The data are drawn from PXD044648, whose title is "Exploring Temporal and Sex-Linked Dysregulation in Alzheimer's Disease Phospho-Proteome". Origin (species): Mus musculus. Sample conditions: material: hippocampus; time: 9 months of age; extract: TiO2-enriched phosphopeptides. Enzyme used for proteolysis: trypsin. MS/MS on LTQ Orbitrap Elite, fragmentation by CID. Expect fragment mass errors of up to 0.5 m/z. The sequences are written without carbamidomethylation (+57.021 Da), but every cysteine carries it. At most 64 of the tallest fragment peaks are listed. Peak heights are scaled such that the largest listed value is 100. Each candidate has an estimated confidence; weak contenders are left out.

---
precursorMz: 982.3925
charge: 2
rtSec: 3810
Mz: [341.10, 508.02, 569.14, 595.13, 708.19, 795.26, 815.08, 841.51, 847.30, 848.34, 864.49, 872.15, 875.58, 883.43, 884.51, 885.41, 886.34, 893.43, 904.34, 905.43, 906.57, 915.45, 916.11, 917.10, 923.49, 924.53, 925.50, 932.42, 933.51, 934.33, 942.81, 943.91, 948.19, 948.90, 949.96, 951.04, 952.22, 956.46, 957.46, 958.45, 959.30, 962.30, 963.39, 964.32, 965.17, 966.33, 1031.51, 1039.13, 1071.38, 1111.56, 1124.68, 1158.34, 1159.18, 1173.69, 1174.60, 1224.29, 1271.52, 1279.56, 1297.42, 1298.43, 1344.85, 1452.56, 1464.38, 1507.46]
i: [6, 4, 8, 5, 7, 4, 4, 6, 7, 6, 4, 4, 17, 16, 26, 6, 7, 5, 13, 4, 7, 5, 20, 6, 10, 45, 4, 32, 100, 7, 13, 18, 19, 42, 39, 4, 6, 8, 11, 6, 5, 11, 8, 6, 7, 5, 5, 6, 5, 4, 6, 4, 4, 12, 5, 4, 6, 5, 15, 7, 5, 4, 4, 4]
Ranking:
1. SPSDLS[Phospho]PES[Phospho]PVLSS[Phospho]PPK | tentative
2. S[Phospho]PSDLSPES[Phospho]PVLSS[Phospho]PPK | doubtful
3. SPS[Phospho]DLSPES[Phospho]PVLSS[Phospho]PPK | doubtful
4. SPSDLS[Phospho]PES[Phospho]PVLS[Phospho]SPPK | doubtful
Localization is not certain.
Precursor neutral mass: 1962.770 Da
Marked peaks (best match): {"341.10": "y3", "569.14": "b6-H3PO4", "595.13": "y5", "708.19": "y6", "795.26": "b8-H3PO4", "841.51": "y15-H3PO4++", "886.34": "y8-H2O", "893.43": "b8", "904.34": "y8", "905.43": "y8 13C", "933.51": "prec-H3PO4++", "962.30": "b9-H3PO4", "963.39": "b9-H3PO4 13C", "1071.38": "y9", "1158.34": "b11-H3PO4", "1271.52": "b12-H3PO4", "1279.56": "y11-H2O", "1297.42": "y11", "1298.43": "y11 13C"}